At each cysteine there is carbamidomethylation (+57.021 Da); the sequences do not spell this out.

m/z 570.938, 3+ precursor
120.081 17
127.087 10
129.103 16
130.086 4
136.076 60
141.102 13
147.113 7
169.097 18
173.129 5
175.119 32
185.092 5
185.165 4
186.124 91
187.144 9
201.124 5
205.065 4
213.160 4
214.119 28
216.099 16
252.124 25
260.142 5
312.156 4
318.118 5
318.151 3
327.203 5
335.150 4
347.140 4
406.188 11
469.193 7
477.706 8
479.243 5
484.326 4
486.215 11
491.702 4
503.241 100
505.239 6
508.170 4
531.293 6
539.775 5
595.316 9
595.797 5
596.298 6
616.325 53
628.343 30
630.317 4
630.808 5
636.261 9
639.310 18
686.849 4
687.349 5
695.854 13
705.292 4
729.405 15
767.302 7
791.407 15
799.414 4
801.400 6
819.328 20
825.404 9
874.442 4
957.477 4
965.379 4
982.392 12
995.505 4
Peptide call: SQMKEDNYVLPACR
Confidence: firm
Other possibilities: nothing close
Formula: C71H115N21O24S2
Theoretical neutral mass: 1709.7865 Da
Backbone bonds with an ion: 7 of 13
Measured neutral mass: 1709.792 Da
Residues the ladder does not order: S1-Q2, K4-V9
Assignments: 136.076: imm. Y, 175.119: y1, 216.099: b2, 252.124: y4++, 335.150: y2, 347.140: b3, 406.188: y3, 486.215: y4-NH3, 503.241: y4, 616.325: y5

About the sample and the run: Proteins were digested with trypsin. Spectrometer: Q Exactive HF.